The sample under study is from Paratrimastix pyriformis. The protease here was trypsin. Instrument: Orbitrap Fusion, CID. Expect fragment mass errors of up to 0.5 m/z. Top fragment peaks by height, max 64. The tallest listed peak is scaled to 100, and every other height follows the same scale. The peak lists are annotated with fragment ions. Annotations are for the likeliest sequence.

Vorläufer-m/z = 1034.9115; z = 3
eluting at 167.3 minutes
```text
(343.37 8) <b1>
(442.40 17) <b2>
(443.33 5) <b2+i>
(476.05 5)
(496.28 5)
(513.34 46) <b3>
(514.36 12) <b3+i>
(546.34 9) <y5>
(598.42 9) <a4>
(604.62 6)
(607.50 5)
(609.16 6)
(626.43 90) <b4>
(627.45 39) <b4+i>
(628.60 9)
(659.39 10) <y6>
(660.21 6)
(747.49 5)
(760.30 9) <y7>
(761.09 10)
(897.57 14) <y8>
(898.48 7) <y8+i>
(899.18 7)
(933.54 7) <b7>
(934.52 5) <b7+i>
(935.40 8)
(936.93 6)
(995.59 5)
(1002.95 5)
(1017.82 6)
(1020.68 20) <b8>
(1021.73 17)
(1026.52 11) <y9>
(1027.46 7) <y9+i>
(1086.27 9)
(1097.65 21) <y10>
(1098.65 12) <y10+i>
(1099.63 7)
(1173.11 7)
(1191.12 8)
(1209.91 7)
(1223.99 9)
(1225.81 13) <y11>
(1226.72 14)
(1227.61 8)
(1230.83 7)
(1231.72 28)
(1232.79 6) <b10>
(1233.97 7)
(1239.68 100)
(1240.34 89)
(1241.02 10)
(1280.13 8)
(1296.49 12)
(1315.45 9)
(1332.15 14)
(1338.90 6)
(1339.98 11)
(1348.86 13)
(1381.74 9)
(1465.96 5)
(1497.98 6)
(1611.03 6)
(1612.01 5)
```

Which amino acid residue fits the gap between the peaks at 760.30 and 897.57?
The observed gap, 137.27, agrees with the residue mass of histidine (H), 137.06.

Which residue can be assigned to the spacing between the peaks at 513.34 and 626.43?
The residue matching the gap of 113.09 is leucine or isoleucine (L/I), residue mass 113.08.

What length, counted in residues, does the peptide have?
It contains 27 residues.

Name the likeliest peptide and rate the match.
[+229.1629]-LVALPPLSPDLFNSALQAEHTLAQTAR
Probability correct: 0.99
Could also be: none in contention

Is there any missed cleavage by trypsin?
Missed cleavages: none.

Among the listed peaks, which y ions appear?
y5, y6, y7, y8, y9, y10 and y11.

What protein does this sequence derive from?
U3 small nucleolar RNA-associated protein 6 (PAPYR_1408, A0ABQ8USW3), residues 722 to 748.

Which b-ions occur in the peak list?
b1, b2, b3, b4, b7, b8 and b10.